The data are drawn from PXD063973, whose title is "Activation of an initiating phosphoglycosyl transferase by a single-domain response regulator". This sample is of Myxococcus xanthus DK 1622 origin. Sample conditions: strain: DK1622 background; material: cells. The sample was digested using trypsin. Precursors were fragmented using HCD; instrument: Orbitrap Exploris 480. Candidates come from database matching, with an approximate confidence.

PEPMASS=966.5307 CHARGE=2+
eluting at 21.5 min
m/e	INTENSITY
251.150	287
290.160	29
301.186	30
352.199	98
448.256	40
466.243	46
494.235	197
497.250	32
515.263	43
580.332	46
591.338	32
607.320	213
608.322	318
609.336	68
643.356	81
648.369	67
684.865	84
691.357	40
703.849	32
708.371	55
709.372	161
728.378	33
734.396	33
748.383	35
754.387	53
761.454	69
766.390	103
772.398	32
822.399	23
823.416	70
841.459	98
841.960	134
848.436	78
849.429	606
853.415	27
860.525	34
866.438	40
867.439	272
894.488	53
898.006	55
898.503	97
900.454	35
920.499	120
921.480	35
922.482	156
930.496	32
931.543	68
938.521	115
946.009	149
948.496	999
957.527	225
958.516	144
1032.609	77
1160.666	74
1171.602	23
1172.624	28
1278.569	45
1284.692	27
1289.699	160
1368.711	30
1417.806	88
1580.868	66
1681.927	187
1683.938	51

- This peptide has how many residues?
  17 residues.

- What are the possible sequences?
  HLTYKEQTAVLSIATTR
Estimated confidence: very strong, 99%
Alternatives: none

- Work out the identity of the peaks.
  {"251.150": "b2", "352.199": "b3", "448.256": "y4", "497.250": "b4-18", "515.263": "b4", "643.356": "b5", "648.369": "y6", "734.396": "b13-17^2+", "754.387": "b6-18", "761.454": "y7", "772.398": "b6", "841.459": "y15^2+", "841.960": "y15^2+ isotope", "860.525": "y8", "898.006": "y16^2+", "898.503": "y16^2+ isotope", "900.454": "b7", "931.543": "y9", "957.527": "precursor-18^2+", "1032.609": "y10", "1160.666": "y11", "1171.602": "b10", "1284.692": "b11", "1289.699": "y12", "1417.806": "y13", "1580.868": "y14", "1681.927": "y15"}

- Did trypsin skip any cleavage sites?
  1 left uncut: after K5.

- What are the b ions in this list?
  b2, b3, b4, b5, b6, b7, b10 and b11.